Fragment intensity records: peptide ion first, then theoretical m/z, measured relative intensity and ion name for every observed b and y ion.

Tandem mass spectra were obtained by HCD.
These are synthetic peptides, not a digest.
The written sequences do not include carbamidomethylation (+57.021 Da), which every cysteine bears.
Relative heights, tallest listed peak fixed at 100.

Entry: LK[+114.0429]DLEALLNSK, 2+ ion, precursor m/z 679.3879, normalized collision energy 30
147.113 17 y1+
234.145 12 y2+
348.188 18 y3+
356.229 21 b2+
461.272 22 y4+
471.256 12 b3+
574.356 9 y5+
606.335 4 b10++
622.846 35 y10++
645.393 19 y6+
713.383 6 b5+
774.436 17 y7+
887.520 20 y8+
897.504 9 b7+
1002.547 100 y9+
1010.588 9 b8+

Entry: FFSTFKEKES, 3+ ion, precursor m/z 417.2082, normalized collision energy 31
106.050 45 y1+
295.144 19 b2+
310.666 9 y5++
363.187 34 y3+
384.200 31 y6++
434.724 54 y7++
478.240 100 y8++
483.224 7 b4+
492.230 34 y4+
508.266 6 b8++
551.774 63 y9++
620.325 53 y5+
767.393 53 y6+
868.441 41 y7+
955.473 25 y8+

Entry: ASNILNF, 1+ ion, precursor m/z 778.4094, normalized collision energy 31
159.076 4 b2+
273.119 100 b3+
280.129 13 y2+
386.203 77 b4+
393.213 8 y3+
499.287 17 b5+
613.330 4 b6+

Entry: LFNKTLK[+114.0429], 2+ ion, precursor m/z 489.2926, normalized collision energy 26
261.160 78 b2+
374.240 14 y2+
375.203 4 b3+
475.287 14 y3+
503.298 5 b4+
603.382 16 y4+
604.345 8 b5+
717.425 100 y5+
864.494 37 y6+

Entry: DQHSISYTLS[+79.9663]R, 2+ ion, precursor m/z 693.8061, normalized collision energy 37
175.119 56 y1+
244.093 25 b2+
381.152 100 b3+
468.184 52 b4+

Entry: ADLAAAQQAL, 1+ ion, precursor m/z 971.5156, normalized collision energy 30
132.102 7 y1+
203.139 15 y2+
300.155 45 b3+
331.198 13 y3+
371.193 52 b4+
442.230 100 b5+
459.256 8 y4+
513.267 64 b6+
530.293 9 y5+
641.325 19 b7+
769.384 28 b8+
840.421 16 b9+

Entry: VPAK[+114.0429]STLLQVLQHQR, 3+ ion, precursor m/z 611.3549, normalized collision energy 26
175.119 13 y1+
197.128 26 b2+
220.622 9 y3++
268.166 13 b3+
303.178 17 y2+
341.193 13 y5++
390.727 13 y6++
440.236 48 y3+
454.757 17 y7++
462.779 9 b8++
510.303 22 b4+
511.299 13 y8++
526.809 52 b9++
567.841 9 y9++
568.295 83 y4+
576.343 30 b10++
597.336 9 b5+
632.885 9 b11++
661.881 57 y11++
681.379 100 y5+
765.444 13 b13++
780.448 87 y6+
782.950 39 y12++
811.467 30 b7+
818.468 74 y13++
829.473 9 b14++
866.995 39 y14++
908.506 35 y7+
924.551 26 b8+
1021.590 9 y8+
1052.610 22 b9+
1151.678 4 b10+

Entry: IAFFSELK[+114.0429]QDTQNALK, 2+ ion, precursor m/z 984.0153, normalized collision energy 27
147.113 14 y1+
185.128 15 b2+
260.197 25 y2+
331.234 11 y3+
332.197 38 b3+
445.277 14 y4+
479.265 9 b4+
674.383 30 y6+
695.340 20 b6+
744.886 26 y12++
789.410 44 y7+
808.424 13 b7+
818.420 41 y13++
818.902 9 b13++
854.420 13 b14++
891.955 75 y14++
917.469 84 y8+
927.473 52 y15++
1050.562 30 b8+
1159.607 100 y9+
1178.620 10 b9+
1272.691 46 y10+
1293.647 10 b10+
1401.733 32 y11+
1488.765 51 y12+
1635.834 12 y13+

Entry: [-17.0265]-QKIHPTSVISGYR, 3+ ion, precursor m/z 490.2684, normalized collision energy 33
175.119 8 y1+
240.134 4 b2+
241.622 3 y4++
245.642 1 b4++
298.164 3 y5++
338.182 4 y2+
344.692 2 b6++
353.218 2 b3+
388.208 4 b7++
395.204 21 y3+
437.743 2 b8++
482.236 100 y4+
490.277 31 b4+
595.320 43 y5+
688.378 4 b6+
694.388 6 y6+
775.410 10 b7+
781.420 10 y7+
874.478 25 b8+
882.468 4 y8+
979.521 3 y9+
987.562 2 b9+

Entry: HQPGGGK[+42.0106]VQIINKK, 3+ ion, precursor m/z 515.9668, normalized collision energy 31
147.113 5 y1+
266.125 42 b2+
275.208 6 y2+
308.213 1 y5++
352.677 17 b7++
389.251 13 y3+
402.212 5 b8++
421.777 5 y7++
466.241 3 b9++
477.220 1 b5+
502.335 19 y4+
506.829 2 y8++
522.783 1 b10++
534.242 4 b6+
535.340 1 y9++
563.851 4 y10++
592.362 8 y11++
615.419 21 y5+
640.888 100 y12++
704.347 33 b7+
704.917 1 y13++
743.477 26 y6+
803.416 10 b8+
842.546 14 y7+
931.474 5 b9+
1044.558 1 b10+
1069.673 1 y9+
1126.694 1 y10+
1183.716 3 y11+

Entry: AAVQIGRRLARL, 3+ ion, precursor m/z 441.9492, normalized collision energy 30
143.081 80 b2+
242.150 20 b3+
421.278 20 y7++
426.762 40 b8++
472.324 40 y4+
541.849 80 y9++
591.383 100 y10++
626.902 40 y11++

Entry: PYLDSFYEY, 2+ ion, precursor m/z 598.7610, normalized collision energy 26
182.081 100 y1+
261.123 10 b2+
311.124 10 y2+
374.207 9 b3+
474.187 6 y3+
489.234 41 b4+
576.266 18 b5+
723.335 40 b6+
886.398 28 b7+
1015.441 31 b8+

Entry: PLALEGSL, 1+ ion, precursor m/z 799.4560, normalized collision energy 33
132.102 2 y1+
211.144 37 b2+
219.134 3 y2+
276.155 3 y3+
282.181 100 b3+
395.265 25 b4+
405.198 5 y4+
518.282 8 y5+
524.308 22 b5+
581.329 5 b6+
589.319 4 y6+
668.361 5 b7+